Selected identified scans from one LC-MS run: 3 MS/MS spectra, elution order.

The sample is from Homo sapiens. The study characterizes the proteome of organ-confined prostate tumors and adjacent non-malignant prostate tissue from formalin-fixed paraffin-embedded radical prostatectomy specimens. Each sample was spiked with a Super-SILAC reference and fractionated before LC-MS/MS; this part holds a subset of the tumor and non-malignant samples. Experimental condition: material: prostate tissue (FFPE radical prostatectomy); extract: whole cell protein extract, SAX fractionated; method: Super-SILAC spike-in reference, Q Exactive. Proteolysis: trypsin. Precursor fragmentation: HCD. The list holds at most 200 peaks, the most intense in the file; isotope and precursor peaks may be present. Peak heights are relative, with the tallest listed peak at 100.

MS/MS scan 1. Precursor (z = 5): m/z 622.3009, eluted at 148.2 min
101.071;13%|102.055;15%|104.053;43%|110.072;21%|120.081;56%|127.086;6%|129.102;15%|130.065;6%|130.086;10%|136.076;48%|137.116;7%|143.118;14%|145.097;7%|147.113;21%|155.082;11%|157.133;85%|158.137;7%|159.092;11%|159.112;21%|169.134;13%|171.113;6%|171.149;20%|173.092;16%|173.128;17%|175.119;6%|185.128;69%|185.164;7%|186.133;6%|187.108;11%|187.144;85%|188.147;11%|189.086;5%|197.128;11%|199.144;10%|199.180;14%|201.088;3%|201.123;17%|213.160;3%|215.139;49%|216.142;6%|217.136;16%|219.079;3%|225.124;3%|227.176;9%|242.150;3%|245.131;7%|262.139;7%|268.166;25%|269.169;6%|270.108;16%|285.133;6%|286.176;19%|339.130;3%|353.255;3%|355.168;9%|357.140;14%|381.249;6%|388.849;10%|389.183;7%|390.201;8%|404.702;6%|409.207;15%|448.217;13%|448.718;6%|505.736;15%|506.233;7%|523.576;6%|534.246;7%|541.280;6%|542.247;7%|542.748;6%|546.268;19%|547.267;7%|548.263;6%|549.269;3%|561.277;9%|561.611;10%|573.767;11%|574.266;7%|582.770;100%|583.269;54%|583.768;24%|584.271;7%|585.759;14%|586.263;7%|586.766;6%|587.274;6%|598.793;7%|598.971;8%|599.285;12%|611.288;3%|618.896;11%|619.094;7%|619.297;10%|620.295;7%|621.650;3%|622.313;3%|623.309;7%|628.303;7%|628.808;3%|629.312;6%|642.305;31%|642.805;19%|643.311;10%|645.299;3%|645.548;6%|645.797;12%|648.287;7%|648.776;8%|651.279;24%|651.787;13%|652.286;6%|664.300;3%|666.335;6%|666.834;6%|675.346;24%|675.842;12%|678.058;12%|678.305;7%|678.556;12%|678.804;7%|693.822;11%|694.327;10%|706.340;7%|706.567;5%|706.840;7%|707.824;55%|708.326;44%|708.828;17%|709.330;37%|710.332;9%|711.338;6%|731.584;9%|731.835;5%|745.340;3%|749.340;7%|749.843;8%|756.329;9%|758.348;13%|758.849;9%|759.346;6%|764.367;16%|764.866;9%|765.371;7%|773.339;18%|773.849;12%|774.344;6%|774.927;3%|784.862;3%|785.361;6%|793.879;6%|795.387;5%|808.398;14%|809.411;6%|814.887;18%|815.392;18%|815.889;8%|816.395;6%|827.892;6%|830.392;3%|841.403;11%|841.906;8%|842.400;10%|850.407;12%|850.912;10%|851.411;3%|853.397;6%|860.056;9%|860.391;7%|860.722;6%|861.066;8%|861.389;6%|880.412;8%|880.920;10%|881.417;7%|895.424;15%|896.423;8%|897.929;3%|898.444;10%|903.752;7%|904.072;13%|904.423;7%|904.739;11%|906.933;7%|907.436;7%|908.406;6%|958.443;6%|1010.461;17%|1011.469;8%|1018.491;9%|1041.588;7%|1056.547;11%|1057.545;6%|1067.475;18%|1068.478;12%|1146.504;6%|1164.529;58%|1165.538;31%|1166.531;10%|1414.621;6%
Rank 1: LATLMSTEEGRPHFELMPGN[Deamidated]SVYHFDK
ID confidence: 99%
Source protein: Histone-lysine N-methyltransferase SETD7 (SETD7, Q8WTS6)
Location: 169-195
Peak identities: 102.055 [imm(E)] | 104.053 [imm(M)] | 110.072 [imm(H)] | 120.081 [imm(F)] | 127.086 [int. PG-CO] | 129.102 [y1-H2O] | 130.086 [y1-NH3] | 136.076 [imm(Y)] | 145.097 [int. AT-CO] | 147.113 [y1] | 155.082 [int. PG] | 157.133 [a2] | 158.137 [a2 M+1] | 159.112 [int. SV-CO] | 173.092 [int. AT] | 185.128 [b2] | 186.133 [b2 M+1] | 187.108 [int. SV] | 187.144 [int. TL-CO] | 188.147 [int. TL-CO M+1] | 189.086 [int. ST] | 197.128 [int. TL-H2O] | 215.139 [int. TL] | 216.142 [int. TL M+1] | 217.136 [int. LM-CO] | 219.079 [int. MS] | 245.131 [int. LM] | 262.139 [y2] | 268.166 [b3-H2O] | 269.169 [b3-H2O M+1] | 270.108 [int. PGN[Deamidated]] | 285.133 [int. HF] | 286.176 [b3] | 355.168 [y5++] | 357.140 [int. PGN[Deamidated]S] | 381.249 [b4-H2O] | 388.849 [y10+++] | 389.183 [y10+++ M+1] | 390.201 [int. FEL] | 404.702 [y6++] | 409.207 [y3] | 448.217 [y7++] | 448.718 [y7++ M+1] | 505.736 [y8++] | 506.233 [y8++ M+1] | 534.246 [y9++] | 546.268 [y4] | 547.267 [int. VYHF] | 573.767 [y10-H2O++] | 574.266 [y10-H2O++ M+1] | 582.770 [y10++] | 583.269 [y10++ M+1] | 583.768 [y10++ M+2] | 584.271 [y10++ M+3] | 618.896 [prec-NH3^5] | 619.094 [prec-NH3^5 M+1] | 619.297 [prec-NH3^5 M+2] | 648.287 [y11++] | 808.398 [y6] | 841.403 [b15-H2O++] | 841.906 [b15-H2O++ M+1] | 842.400 [b15-H2O++ M+2] | 850.407 [b15++] | 850.912 [b15++ M+1] | 851.411 [b15++ M+2] | 860.056 [y22+++] | 860.391 [y22+++ M+1] | 860.722 [y22+++ M+2] | 895.424 [y7] | 896.423 [y7 M+1] | 898.444 [b16-NH3++] | 903.752 [y23+++] | 958.443 [b9-H2O] | 1010.461 [y8] | 1011.469 [y8 M+1] | 1067.475 [y9] | 1068.478 [y9 M+1] | 1146.504 [y10-H2O] | 1164.529 [y10] | 1165.538 [y10 M+1]

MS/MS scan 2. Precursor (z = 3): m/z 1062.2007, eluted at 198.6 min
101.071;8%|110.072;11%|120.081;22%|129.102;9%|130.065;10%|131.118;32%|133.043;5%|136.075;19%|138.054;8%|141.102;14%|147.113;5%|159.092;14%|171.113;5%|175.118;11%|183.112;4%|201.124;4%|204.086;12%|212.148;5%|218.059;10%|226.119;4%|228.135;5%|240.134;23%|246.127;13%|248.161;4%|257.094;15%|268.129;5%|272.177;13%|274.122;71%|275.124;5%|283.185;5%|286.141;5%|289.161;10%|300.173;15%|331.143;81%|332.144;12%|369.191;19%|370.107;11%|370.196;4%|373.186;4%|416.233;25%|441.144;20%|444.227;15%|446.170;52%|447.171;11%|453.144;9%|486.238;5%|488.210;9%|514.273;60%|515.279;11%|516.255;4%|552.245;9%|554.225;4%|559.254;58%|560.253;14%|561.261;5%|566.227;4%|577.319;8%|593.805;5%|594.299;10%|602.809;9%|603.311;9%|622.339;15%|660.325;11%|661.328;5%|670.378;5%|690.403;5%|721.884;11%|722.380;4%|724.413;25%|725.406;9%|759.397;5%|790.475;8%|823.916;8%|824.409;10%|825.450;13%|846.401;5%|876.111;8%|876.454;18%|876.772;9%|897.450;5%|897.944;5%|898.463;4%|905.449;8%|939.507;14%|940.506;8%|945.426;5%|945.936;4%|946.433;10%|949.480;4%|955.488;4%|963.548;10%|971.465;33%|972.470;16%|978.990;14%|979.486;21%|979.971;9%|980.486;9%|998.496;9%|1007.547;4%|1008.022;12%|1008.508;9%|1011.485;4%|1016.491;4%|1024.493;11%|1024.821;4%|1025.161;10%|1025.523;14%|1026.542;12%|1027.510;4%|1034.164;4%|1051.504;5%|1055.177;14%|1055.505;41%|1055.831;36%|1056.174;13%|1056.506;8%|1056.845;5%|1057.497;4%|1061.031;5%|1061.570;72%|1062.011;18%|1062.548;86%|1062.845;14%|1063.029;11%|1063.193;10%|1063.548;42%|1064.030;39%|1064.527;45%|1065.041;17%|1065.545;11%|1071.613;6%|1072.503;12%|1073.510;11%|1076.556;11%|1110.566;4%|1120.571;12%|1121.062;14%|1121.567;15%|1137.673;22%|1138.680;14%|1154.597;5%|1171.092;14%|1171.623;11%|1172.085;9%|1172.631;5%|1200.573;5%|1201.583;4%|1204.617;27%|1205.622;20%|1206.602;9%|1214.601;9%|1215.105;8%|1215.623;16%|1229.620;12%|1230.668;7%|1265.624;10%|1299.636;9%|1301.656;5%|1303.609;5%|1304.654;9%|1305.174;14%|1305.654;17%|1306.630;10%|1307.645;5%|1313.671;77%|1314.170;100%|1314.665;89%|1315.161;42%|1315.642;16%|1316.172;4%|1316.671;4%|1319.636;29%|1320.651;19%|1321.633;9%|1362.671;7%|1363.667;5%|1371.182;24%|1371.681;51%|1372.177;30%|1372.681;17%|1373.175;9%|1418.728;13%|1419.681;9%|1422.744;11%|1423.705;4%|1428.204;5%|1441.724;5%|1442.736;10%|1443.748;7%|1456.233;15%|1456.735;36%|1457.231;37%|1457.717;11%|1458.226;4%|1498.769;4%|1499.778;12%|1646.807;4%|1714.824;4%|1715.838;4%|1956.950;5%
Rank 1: IC[Carbamidomethyl]GLDPTSTLGIYFEVVN[Deamidated]QHNTPIPQGGR
ID confidence: 98%
Source protein: Protein transport protein Sec23B (SEC23B, Q15437)
Location: 450-478
Peak identities: 101.071 [imm(Q)] | 110.072 [imm(H)] | 120.081 [imm(F)] | 133.043 [imm(C(cam))] | 136.075 [imm(Y)] | 171.113 [int. GL] | 175.118 [y1] | 218.059 [int. C[Carbamidomethyl]G] | 226.119 [int. PQ] | 246.127 [a2] | 274.122 [b2] | 275.124 [b2 M+1] | 286.141 [int. GLD] | 289.161 [y3] | 331.143 [b3] | 332.144 [b3 M+1] | 416.233 [a4] | 444.227 [b4] | 446.170 [int. C[Carbamidomethyl]GLD] | 447.171 [int. C[Carbamidomethyl]GLD M+1] | 514.273 [y5] | 515.279 [y5 M+1] | 559.254 [b5] | 560.253 [b5 M+1] | 561.261 [b5 M+2] | 593.805 [y11-H2O++] | 594.299 [y11-NH3++] | 602.809 [y11++] | 603.311 [y11++ M+1] | 660.325 [y12++] | 724.413 [y7] | 759.397 [y14++] | 823.916 [y15++] | 825.450 [y8] | 897.450 [y16++] | 897.944 [y16++ M+1] | 939.507 [y9] | 940.506 [y9 M+1] | 945.426 [b9] | 978.990 [y17++] | 979.486 [y17++ M+1] | 1055.505 [y19-NH3++] | 1064.030 [y19++] | 1064.527 [y19++ M+1] | 1076.556 [y10] | 1120.571 [y20++] | 1171.092 [y21++] | 1204.617 [y11] | 1205.622 [y11 M+1] | 1214.601 [y22++] | 1215.105 [y22++ M+1] | 1304.654 [y24-H2O++] | 1313.671 [y24++] | 1314.170 [y24++ M+1] | 1314.665 [y24++ M+2] | 1315.161 [y24++ M+3] | 1319.636 [y12] | 1320.651 [y12 M+1] | 1362.671 [y25-NH3++] | 1371.182 [y25++] | 1371.681 [y25++ M+1] | 1372.177 [y25++ M+2] | 1372.681 [y25++ M+3] | 1418.728 [y13] | 1456.233 [y27++] | 1456.735 [y27++ M+1] | 1457.231 [y27++ M+2] | 1499.778 [y14-H2O] | 1646.807 [y15] | 1956.950 [y17]

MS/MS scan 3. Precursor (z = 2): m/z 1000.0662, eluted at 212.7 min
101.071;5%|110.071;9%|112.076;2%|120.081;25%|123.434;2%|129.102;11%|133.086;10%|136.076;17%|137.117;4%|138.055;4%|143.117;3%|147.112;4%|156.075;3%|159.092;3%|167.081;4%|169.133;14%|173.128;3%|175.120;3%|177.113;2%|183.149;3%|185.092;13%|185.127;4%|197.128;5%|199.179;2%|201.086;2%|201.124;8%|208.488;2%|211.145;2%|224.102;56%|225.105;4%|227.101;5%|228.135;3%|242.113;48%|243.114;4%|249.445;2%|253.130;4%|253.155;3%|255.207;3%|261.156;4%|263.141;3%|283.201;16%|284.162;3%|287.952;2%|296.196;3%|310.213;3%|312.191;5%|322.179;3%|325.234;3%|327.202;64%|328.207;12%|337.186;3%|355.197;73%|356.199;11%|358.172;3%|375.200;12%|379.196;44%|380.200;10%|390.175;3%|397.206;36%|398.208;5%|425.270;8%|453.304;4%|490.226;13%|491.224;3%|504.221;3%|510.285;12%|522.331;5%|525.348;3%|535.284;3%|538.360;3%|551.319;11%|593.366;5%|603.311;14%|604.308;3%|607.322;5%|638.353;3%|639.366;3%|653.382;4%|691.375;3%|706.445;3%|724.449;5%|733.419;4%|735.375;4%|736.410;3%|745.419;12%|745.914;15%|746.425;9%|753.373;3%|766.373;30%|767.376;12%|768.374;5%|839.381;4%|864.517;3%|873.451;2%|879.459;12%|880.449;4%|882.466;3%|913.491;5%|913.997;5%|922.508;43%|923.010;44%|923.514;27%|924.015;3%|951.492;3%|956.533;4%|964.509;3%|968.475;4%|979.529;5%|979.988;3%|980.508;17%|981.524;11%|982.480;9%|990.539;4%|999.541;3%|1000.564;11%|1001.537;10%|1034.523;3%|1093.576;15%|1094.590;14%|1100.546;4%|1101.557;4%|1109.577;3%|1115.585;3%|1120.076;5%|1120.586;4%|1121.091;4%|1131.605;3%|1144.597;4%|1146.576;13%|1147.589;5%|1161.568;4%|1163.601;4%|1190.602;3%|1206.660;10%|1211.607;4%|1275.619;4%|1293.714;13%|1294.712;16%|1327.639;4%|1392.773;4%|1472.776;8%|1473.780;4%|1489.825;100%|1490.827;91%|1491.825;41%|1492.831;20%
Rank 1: [Acetyl]-LPSGLPVSLLTLYLDNNK
ID confidence: 99%
Source protein: Lumican (LUM, P51884)
Location: 199-216
Peak identities: 129.102 [y1-H2O] | 136.076 [imm(Y)] | 147.112 [y1] | 167.081 [int. PS-H2O] | 169.133 [int. PV-CO] | 173.128 [int. SL-CO] | 183.149 [int. LP-CO] | 185.092 [int. PS] | 197.128 [int. PV] | 201.124 [int. SL] | 211.145 [int. LP] | 224.102 [int. PSG-H2O] | 225.105 [int. PSG-H2O M+1] | 242.113 [int. PSG] | 253.155 [b2] | 261.156 [y2] | 284.162 [int. PVS] | 310.213 [int. LPV] | 312.191 [a3] | 322.179 [b3-H2O] | 355.197 [int. PSGL] | 356.199 [int. PSGL M+1] | 358.172 [y3-NH3] | 375.200 [y3] | 379.196 [b4-H2O] | 380.200 [b4-H2O M+1] | 397.206 [b4] | 398.208 [b4 M+1] | 490.226 [y4] | 510.285 [b5] | 551.319 [int. PSGLPV] | 603.311 [y5] | 638.353 [y11-H2O++] | 736.410 [y13-H2O++] | 745.419 [y13++] | 745.914 [y13++ M+1] | 766.373 [y6] | 767.376 [y6 M+1] | 768.374 [y6 M+2] | 879.459 [y7] | 913.491 [y17-H2O++] | 913.997 [y17-H2O++ M+1] | 922.508 [y17++] | 923.010 [y17++ M+1] | 923.514 [y17++ M+2] | 924.015 [y17++ M+3] | 980.508 [y8] | 1093.576 [y9] | 1206.660 [y10] | 1293.714 [y11] | 1294.712 [y11 M+1] | 1392.773 [y12] | 1472.776 [y13-NH3] | 1473.780 [y13-NH3 M+1] | 1489.825 [y13] | 1490.827 [y13 M+1] | 1491.825 [y13 M+2] | 1492.831 [y13 M+3]